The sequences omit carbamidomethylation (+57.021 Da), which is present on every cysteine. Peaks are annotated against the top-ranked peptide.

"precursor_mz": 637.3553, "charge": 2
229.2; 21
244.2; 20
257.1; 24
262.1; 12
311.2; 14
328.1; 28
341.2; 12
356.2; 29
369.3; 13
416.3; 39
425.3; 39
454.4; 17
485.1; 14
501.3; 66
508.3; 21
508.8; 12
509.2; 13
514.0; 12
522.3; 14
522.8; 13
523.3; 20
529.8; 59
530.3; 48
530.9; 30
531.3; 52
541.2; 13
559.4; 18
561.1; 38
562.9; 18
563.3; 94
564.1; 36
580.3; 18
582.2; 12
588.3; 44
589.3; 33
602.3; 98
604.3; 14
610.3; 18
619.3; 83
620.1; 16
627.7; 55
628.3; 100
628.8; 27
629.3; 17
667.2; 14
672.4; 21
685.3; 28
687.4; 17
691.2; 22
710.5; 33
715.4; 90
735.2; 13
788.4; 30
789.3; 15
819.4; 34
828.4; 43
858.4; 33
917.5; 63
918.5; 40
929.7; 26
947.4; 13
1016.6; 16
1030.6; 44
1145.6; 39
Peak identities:
416.3,y3
531.3,y4
602.3,y5
715.4,y6
828.4,y7
1030.6,y9
1145.6,y10
244.2,b2
559.4,b5
672.4,b6
858.4,b8
328.1,b3-NH3
628.3,precursor-H2O 2+
Peptide matches:
1) KDTTILADQLR (0.99)
Modifications: none
Formula: C54H96N16O19
Calculated mass: 1272.7038 Da
Share of listed intensity explained: 31%
Bonds covered: 7 of 10
Protein: Uncharacterized protein (AB1Y20_007492, A0AB34IVK8)
Taxon: Prymnesium parvum
Measured neutral mass: 1272.696 Da
Residues whose order the peaks leave open: Q9-R11

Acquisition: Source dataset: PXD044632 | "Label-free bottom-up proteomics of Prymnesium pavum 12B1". The sample analysed here came from Prymnesium parvum. Conditions of this sample: strain: 12B1; material: lyophilized cell pellet; extract: tryptic peptides (urea/SDS lysate). Enzyme: trypsin. Instrument and fragmentation method: Orbitrap Fusion, CID. Fragment masses are of low resolution, good to about 0.5 m/z.